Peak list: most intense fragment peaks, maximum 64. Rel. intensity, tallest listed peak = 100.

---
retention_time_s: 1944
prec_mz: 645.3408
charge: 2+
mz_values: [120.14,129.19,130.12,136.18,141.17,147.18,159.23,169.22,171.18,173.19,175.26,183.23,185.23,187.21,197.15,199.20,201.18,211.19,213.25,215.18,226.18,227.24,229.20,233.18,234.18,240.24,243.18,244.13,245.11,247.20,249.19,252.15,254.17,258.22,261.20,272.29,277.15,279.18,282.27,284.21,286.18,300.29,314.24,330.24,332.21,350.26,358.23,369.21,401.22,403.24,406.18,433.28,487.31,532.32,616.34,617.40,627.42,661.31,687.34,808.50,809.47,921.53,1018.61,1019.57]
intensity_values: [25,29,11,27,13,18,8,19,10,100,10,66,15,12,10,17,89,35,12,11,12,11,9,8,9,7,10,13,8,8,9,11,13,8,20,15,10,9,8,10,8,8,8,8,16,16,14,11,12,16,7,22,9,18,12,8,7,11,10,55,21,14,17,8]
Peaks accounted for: 120.14 is Imm-F | 129.19 is y1-H2O | 147.18 is y1 | 173.19 is a2 | 183.23 is b2-H2O | 201.18 is b2 | 243.18 is y2-H2O | 244.13 is a3 or y2-NH3 | 254.17 is b3-H2O | 261.20 is y2 | 272.29 is b3 | 314.24 is y3-H2O | 332.21 is y3 | 369.21 is b4 | 403.24 is y4 | 532.32 is y5 | 661.31 is y6 | 808.50 is y7 | 809.47 is y7 isotope | 921.53 is y8 | 1018.61 is y9 | 1019.57 is y9 isotope
Putative IDs:
1. SLAPIFEEAANK, confident, 99%
PTMs: none; Calculated mass: 1288.6663 Da; Precursor mass error: +0.6 ppm; Explained intensity: 55%; Bond coverage: 10 of 11; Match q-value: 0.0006; Protein: Endoplasmic reticulum resident protein 44 isoform X1 (552191, A0A7M7RAP6); Protein positions: 66-77; Neutral mass: 1288.667 Da; Specificity: one end was not made by the enzyme; Order not fixed by the main ion series: S1-L2

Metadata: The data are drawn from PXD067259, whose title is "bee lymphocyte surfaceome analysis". Sample source (organism): Apis mellifera. The sample: material: hemocytes; extract: cell-surface tryptic shaving peptides. For digestion, trypsin was used. Acquisition: HCD on Orbitrap Exploris 240. The fragment scans are low resolution (about ±0.5 m/z).